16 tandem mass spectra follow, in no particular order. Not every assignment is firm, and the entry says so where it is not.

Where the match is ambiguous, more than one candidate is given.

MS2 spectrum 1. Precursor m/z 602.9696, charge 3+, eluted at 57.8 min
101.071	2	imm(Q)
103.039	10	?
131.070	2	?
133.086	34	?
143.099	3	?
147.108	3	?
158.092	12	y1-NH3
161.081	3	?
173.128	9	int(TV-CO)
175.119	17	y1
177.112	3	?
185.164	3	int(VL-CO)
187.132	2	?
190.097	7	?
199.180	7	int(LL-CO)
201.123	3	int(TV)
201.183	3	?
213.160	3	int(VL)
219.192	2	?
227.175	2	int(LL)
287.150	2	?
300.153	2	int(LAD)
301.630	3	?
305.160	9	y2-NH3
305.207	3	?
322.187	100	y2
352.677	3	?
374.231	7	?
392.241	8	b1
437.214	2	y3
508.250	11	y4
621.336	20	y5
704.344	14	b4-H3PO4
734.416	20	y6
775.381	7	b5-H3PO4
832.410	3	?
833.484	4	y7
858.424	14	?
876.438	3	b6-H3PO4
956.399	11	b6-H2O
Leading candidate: [iTRAQ8plex]-SQS[Phospho]DATVLLADFR
Assignment confidence: 90%
Other possibilities: [iTRAQ8plex]-S[Phospho]QSDATVLLADFR (5%)

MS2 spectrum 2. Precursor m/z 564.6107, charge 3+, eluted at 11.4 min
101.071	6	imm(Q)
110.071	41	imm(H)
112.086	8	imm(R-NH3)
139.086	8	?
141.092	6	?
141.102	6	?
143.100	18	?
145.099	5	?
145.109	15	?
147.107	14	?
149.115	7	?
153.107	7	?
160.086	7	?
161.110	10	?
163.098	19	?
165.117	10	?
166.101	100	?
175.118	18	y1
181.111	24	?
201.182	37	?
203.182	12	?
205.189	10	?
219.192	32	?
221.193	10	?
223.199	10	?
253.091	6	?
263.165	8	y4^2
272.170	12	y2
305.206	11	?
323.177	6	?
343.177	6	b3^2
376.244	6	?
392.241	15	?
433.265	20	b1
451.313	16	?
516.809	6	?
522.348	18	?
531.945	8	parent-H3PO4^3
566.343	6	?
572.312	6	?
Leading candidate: [iTRAQ8plex]-QHDSEVS[Phospho]PRPR
Assignment confidence: 65%
Other possibilities: [iTRAQ8plex]-QHDS[Phospho]EVSPRPR (35%)

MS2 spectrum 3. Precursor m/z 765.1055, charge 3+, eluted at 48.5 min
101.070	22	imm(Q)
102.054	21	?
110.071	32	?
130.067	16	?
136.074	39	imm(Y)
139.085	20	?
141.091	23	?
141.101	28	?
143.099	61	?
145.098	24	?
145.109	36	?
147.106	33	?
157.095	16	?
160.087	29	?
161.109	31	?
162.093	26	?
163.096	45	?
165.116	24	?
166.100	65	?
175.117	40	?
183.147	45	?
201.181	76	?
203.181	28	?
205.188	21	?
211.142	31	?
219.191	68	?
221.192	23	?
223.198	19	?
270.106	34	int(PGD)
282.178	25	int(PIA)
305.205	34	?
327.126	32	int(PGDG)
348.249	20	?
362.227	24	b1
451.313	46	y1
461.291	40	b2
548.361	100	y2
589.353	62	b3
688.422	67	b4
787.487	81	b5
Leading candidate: [iTRAQ8plex]-GVQVVPIAPGDGSTYPK[iTRAQ8plex]
Assignment confidence: 90%

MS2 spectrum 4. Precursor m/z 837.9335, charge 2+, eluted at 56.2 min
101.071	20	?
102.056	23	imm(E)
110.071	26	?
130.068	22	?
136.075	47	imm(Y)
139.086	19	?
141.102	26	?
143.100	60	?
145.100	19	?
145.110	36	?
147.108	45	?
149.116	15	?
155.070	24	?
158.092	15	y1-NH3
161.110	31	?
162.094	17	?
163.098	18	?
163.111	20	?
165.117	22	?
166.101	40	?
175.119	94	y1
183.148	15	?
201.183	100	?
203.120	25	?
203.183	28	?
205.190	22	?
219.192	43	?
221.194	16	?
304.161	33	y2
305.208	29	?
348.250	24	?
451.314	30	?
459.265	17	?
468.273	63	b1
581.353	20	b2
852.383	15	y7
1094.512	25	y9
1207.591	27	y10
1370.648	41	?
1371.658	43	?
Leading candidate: [iTRAQ8plex]-YLIENFASEER
Assignment confidence: 99%

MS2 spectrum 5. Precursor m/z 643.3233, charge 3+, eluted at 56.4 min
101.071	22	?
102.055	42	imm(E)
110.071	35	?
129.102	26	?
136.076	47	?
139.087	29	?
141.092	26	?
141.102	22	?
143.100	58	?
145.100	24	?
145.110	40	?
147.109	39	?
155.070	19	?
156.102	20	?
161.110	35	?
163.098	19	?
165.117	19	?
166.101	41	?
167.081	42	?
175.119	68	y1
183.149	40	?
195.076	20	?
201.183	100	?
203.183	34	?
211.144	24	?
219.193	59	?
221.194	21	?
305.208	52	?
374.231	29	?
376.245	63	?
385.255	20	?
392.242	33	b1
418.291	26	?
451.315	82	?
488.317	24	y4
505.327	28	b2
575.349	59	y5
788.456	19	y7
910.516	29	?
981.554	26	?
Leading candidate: [iTRAQ8plex]-SLM[Oxidation]DDEENVSSLLR
Assignment confidence: 90%

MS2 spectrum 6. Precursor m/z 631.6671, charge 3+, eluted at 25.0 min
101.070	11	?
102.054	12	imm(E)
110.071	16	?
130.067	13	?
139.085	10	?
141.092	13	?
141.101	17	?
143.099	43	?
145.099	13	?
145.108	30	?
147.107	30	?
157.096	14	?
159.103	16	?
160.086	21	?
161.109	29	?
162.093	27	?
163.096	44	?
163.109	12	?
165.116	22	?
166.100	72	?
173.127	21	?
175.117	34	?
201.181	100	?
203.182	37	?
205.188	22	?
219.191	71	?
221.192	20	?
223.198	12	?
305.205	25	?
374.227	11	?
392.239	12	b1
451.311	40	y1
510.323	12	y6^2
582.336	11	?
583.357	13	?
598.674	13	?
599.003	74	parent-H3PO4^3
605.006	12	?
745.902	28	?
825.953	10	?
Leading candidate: [iTRAQ8plex]-SGS[Phospho]EEDRVVVK[iTRAQ8plex]
Assignment confidence: 75%
Other possibilities: [iTRAQ8plex]-S[Phospho]GSEEDRVVVK[iTRAQ8plex] (15%)

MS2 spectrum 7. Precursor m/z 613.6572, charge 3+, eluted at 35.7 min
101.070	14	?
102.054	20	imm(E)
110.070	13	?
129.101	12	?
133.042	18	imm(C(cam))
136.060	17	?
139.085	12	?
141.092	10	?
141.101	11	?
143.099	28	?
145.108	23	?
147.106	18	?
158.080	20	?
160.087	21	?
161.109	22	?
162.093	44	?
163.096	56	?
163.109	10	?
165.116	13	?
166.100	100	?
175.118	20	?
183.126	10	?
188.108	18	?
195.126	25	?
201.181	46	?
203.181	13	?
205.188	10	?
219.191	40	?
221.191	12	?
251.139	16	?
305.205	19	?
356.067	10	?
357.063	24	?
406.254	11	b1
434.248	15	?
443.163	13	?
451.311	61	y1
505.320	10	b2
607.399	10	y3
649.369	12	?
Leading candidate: [iTRAQ8plex]-TVSGFC[Carbamidomethyl]EM[Oxidation]GVK[iTRAQ8plex]
Assignment confidence: 90%

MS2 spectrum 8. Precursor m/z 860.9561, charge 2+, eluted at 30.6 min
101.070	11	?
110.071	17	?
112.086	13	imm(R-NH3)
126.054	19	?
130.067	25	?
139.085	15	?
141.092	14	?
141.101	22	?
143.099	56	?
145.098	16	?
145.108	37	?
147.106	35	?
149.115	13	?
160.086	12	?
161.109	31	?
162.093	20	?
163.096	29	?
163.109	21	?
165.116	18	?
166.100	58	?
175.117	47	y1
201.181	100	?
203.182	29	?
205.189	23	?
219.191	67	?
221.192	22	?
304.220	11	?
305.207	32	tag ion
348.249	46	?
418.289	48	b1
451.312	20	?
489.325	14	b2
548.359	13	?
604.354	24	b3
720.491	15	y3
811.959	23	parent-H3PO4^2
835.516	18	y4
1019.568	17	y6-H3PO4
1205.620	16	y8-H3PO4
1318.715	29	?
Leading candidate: [iTRAQ8plex]-LADS[Phospho]DDK[iTRAQ8plex]LR
Assignment confidence: 99%

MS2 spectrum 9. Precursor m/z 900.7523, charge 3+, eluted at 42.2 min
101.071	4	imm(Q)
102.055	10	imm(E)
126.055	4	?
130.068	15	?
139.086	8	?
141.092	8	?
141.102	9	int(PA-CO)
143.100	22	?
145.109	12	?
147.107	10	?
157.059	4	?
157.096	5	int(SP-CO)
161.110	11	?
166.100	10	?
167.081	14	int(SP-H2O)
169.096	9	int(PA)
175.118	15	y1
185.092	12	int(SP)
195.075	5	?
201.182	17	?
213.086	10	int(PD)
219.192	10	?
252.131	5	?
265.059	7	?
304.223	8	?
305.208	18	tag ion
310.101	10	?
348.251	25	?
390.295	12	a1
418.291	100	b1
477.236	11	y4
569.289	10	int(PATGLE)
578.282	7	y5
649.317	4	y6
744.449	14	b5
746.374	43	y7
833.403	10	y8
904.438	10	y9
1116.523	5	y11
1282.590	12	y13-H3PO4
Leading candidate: [iTRAQ8plex]-IPATGLESC[Carbamidomethyl]SPS[Phospho]PDASPATSQSR
Assignment confidence: 55%
Other possibilities: [iTRAQ8plex]-IPATGLESC[Carbamidomethyl]S[Phospho]PSPDASPATSQSR (30%); [iTRAQ8plex]-IPATGLES[Phospho]C[Carbamidomethyl]SPSPDASPATSQSR (10%)

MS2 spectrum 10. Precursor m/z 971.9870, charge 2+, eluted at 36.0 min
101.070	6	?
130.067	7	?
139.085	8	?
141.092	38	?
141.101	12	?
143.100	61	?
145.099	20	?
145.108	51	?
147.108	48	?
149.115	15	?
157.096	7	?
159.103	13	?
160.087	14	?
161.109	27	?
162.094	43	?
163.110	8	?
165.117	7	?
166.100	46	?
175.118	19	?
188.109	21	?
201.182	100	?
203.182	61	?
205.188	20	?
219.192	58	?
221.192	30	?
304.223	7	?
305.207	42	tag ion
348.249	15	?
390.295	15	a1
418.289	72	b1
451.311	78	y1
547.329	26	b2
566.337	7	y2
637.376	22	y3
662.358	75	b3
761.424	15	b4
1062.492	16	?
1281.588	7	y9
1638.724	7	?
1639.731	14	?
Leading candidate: [iTRAQ8plex]-IEDVGEDEDADK[iTRAQ8plex]
Assignment confidence: 99%

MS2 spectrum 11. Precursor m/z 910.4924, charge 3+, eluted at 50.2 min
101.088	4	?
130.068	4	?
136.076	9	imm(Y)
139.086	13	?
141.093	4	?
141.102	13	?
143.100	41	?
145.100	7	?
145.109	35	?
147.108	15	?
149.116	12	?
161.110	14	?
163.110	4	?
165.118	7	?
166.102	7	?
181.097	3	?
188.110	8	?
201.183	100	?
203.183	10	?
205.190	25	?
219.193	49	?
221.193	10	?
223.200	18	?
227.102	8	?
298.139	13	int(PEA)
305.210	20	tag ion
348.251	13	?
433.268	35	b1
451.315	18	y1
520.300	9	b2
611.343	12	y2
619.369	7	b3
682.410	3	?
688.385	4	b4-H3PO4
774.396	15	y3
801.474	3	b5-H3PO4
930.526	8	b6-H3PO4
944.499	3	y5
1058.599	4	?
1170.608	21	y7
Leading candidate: [iTRAQ8plex]-QSVS[Phospho]LEK[iTRAQ8plex]VPEAVYC[Carbamidomethyl]K[iTRAQ8plex]
Assignment confidence: 99%

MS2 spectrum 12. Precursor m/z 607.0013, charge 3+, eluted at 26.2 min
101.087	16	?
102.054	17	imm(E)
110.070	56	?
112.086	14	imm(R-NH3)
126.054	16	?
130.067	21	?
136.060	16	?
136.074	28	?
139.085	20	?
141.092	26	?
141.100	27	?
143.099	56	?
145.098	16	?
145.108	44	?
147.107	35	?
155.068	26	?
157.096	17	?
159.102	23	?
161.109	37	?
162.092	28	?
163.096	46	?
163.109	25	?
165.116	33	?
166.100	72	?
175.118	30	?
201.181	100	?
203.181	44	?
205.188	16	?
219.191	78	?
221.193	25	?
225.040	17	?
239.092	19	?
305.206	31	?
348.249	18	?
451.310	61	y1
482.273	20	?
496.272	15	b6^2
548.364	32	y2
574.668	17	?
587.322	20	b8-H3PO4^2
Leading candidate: [iTRAQ8plex]-RLSNSELS[Phospho]PK[iTRAQ8plex]
Assignment confidence: 85%
Other possibilities: other (15%)

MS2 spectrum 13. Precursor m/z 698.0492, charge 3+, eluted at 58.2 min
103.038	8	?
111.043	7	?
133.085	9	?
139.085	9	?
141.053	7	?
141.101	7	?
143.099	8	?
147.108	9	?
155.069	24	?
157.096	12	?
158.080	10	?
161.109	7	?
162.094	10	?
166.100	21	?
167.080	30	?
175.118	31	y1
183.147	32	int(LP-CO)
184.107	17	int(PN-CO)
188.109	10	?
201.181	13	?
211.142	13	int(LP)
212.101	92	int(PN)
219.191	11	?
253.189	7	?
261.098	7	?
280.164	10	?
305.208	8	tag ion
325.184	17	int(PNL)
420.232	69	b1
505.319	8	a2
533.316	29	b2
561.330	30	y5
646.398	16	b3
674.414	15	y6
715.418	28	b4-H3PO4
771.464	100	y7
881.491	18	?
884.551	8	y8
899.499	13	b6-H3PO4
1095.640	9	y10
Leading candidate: [iTRAQ8plex]-DLLS[Phospho]PSPNLPISSIVR
Assignment confidence: 75%
Other possibilities: [iTRAQ8plex]-DLLSPS[Phospho]PNLPISSIVR (25%)

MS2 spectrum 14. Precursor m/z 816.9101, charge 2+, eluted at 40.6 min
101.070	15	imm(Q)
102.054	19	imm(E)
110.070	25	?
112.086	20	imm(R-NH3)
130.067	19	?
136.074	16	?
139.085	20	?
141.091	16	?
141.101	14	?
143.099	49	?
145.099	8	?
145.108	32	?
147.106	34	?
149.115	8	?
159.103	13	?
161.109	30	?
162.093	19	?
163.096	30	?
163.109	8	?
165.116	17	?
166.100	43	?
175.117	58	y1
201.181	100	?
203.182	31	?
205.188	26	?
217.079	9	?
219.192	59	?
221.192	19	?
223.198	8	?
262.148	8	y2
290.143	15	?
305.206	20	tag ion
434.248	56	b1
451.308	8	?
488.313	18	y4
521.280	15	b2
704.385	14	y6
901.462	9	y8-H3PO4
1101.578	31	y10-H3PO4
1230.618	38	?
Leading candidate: [iTRAQ8plex]-ESLS[Phospho]QSELISR
Assignment confidence: 95%

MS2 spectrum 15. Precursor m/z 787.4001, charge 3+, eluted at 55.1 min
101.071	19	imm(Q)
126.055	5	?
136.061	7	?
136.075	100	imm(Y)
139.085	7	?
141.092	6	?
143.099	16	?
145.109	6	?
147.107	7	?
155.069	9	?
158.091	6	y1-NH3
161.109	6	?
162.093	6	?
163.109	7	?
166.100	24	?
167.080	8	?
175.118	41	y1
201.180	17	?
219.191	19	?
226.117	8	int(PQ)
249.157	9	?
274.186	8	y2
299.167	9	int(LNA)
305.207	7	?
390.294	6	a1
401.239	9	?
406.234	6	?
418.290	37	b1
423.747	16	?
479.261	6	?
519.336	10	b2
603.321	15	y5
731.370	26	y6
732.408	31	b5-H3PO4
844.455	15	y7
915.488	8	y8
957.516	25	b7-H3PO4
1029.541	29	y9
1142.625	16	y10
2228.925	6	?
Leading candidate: [iTRAQ8plex]-LTSGS[Phospho]PQYLNALQNSQVR
Assignment confidence: 85%
Other possibilities: [iTRAQ8plex]-LTS[Phospho]GSPQYLNALQNSQVR (15%)

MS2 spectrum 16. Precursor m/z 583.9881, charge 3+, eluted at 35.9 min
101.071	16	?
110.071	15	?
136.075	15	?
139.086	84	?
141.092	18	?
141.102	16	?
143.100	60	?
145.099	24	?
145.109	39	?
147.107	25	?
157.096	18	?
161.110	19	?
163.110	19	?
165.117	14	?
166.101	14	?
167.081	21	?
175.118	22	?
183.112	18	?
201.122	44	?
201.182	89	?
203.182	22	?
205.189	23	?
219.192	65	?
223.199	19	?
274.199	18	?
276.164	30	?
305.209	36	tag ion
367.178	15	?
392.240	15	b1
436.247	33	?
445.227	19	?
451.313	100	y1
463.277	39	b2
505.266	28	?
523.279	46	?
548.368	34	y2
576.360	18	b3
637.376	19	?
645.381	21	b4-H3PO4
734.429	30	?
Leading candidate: [iTRAQ8plex]-SAIS[Phospho]TLSASPK[iTRAQ8plex]
Assignment confidence: 45%
Other possibilities: [iTRAQ8plex]-SAISTLSAS[Phospho]PK[iTRAQ8plex] (25%); [iTRAQ8plex]-SAIST[Phospho]LSASPK[iTRAQ8plex] (15%); [iTRAQ8plex]-SAISTLS[Phospho]ASPK[iTRAQ8plex] (10%)

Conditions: The sample material stems from Drosophila melanogaster. The study asks how Wolbachia (wMel) infection changes the phosphoproteome of the male reproductive system of Drosophila melanogaster, in relation to spermatogenesis. Male reproductive systems from Wolbachia-infected flies and uninfected (Wolbachia-free) flies were compared in three biological replicates each using iTRAQ labelling and phosphopeptide enrichment. Male reproductive systems (testis, accessory gland, ejaculatory duct and bulb) dissected; proteins extracted, digested, iTRAQ-labelled, phosphopeptides enriched with TiO2; LC-MS/MS on Q Exactive HF. The sample: material: male reproductive system (testis, accessory gland, ejaculatory duct, ejaculatory bulb); extract: TiO2 phosphopeptide enrichment; mixed conditions: Wolbachia wMel-infected and uninfected males, 3 replicates each. Protein digestion was performed with trypsin. Acquisition: HCD on Q Exactive HF.